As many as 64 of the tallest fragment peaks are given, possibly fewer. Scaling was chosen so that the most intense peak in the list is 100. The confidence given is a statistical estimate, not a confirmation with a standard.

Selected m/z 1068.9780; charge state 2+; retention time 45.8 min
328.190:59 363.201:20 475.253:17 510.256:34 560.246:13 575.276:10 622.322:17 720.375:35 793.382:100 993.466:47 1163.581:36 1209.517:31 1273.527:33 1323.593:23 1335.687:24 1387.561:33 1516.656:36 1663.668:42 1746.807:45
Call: DLVFFQNGM(ox)M(ox)EPWFESK - strong, 90%
Mods: oxidation on M9 and oxidation on M10; Elemental formula: C98H137N21O29S2; Mass error: +3.8 ppm; Intensity explained: 52%; Bond coverage: 7 of 16; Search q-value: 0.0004; Neutral mass: 2135.941 Da; Residues the ladder does not order: D1-V3, G8-E11, P12-W13, F14-K17
Peaks accounted for: 328.190 (b3+), 475.253 (b4+), 510.256 (y4+), 560.246 (int(EPWF)), 622.322 (b5+), 793.382 (y6+), 1209.517 (y10-CH4SO+), 1273.527 (y10+), 1387.561 (y11+)

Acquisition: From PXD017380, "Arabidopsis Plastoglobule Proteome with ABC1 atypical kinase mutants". Sample from Arabidopsis thaliana. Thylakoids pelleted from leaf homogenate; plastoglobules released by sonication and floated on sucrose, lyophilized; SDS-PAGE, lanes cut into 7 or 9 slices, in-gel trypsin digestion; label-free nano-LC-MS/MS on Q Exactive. Sample details: strain: Col-0; time: 2.5 weeks growth; medium: soil, 16 hour photoperiod. Enzymatic digestion was performed using trypsin. The data come from Q Exactive.